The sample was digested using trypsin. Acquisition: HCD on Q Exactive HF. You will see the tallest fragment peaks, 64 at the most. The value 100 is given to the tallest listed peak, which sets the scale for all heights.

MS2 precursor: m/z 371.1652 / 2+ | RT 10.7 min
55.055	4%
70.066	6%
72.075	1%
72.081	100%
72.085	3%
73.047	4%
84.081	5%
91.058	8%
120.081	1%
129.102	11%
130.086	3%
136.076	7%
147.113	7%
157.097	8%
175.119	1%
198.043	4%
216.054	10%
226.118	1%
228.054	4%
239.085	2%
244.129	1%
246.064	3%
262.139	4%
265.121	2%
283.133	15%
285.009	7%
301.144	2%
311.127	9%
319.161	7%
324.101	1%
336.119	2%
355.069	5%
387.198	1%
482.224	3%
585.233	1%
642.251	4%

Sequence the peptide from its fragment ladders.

Neutral precursor mass: 740.316 Da, from m/z 371.1652 at charge 2+.

y fragments, read from the C-terminus, starting with one water and one proton (19.018):
y1 147.113: +128.095 = K
y2 262.139: +115.026 = D
y3 319.161: +57.022 = G
y4 482.224: +163.063 = Y
y5 585.233: +103.009 = C
y6 642.251: +57.018 = G
How far from the last y ion to MH+? 99.07 = V

VGCYGDK, calculated mass 740.316 Da, is the peptide that was matched.

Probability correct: 99%
Marked peaks: y1 = 147.113; y2 = 262.139; y3 = 319.161; y4 = 482.224; y5 = 585.233; y6 = 642.251; b2 = 157.097; y1-NH3 = 130.086; y2-H2O = 244.129; a2 = 129.102; internal-GCY = 324.101; internal-YGD = 336.119; immonium V = 72.081; immonium K-NH3 = 84.081; immonium Y = 136.076